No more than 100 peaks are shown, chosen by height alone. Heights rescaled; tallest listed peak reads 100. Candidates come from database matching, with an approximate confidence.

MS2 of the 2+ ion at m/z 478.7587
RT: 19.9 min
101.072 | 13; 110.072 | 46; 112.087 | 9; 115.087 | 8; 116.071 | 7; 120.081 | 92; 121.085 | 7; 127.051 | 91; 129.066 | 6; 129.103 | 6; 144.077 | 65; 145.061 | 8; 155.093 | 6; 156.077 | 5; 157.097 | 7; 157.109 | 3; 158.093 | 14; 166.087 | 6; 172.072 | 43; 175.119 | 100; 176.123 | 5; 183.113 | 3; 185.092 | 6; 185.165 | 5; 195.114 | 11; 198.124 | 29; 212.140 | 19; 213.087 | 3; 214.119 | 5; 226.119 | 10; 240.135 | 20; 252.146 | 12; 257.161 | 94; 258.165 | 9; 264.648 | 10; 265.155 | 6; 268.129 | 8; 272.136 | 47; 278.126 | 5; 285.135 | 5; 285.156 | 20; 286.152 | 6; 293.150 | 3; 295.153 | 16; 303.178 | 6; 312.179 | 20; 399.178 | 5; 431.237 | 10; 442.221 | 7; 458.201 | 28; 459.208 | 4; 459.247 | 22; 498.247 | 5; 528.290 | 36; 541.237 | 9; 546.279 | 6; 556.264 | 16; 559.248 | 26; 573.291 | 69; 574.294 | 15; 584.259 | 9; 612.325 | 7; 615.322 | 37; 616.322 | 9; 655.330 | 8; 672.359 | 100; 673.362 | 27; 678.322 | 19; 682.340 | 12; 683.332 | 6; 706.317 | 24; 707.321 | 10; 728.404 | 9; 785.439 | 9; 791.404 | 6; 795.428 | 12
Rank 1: GNLVNFHR
Match probability: 99%
Modified residues: none | Monoisotopic mass: 955.4988 Da | Precursor error: +4.2 ppm | Protein: Phospholipase A2, membrane associated (PLA2G2A, P14555) | Location: 20-27 | Protein's organism: Homo sapiens
Matched peaks:
immonium H	110.072
immonium R-NH3	112.087
immonium F	120.081
immonium F 13C	121.085
a2	144.077
y1-H2O	157.109
y1-NH3	158.093
b2	172.072
y1	175.119
y1 13C	176.123
int VN	214.119
a3	257.161
a3 13C	258.165
b3-NH3	268.129
int FH	285.135
b3	285.156
y2-NH3	295.153
y2	312.179
int NFH	399.178
y3-NH3	442.221
y3	459.247
int VNFH	498.247
y4-NH3	556.264
y4	573.291
y4 13C	574.294
y5-NH3	655.330
y5	672.359
y5 13C	673.362
y6	785.439

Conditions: Species of origin: Homo sapiens. Experimental condition: material: articular cartilage; extract: deep zone. Proteolysis was carried out with trypsin. MS/MS acquired on Q Exactive.